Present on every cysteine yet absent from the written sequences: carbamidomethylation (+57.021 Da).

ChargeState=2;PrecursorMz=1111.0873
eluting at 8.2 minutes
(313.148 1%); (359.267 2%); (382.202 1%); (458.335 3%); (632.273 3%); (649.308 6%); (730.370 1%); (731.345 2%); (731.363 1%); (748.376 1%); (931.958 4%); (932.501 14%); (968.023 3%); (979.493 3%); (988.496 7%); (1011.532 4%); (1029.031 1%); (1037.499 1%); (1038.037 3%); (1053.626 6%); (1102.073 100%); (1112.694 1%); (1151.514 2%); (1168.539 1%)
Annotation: y3 = 359.267, y4 = 458.335, y10 = 1053.626, y18 2+ = 932.501, y20 2+ = 1011.532, b7 = 649.308, b8 = 748.376, b11 = 1037.499, b12 = 1168.539, b19 2+ = 931.958, b20 2+ = 988.496, b21 2+ = 1038.037, b7-NH3 = 632.273, b8-H2O = 730.370, b8-NH3 = 731.345, b12-NH3 = 1151.514, b20-H2O 2+ = 979.493, b21-H2O 2+ = 1029.031, precursor-H2O 2+ = 1102.073, TGPG internal = 313.148
Peptide call: QATGPGHVSTTMPGNIVDVLVK (likely); alternatively QASAPGHVSTTMPGNIVDVLVK (long shot)
The fragments do not clearly separate these candidates.
Measured neutral mass: 2220.160 Da

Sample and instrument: Sample origin: Pseudomonas putida. The protein sample was treated with trypsin for digestion. Measurements were performed with Bruker Daltonics timsTOF series as the instrument.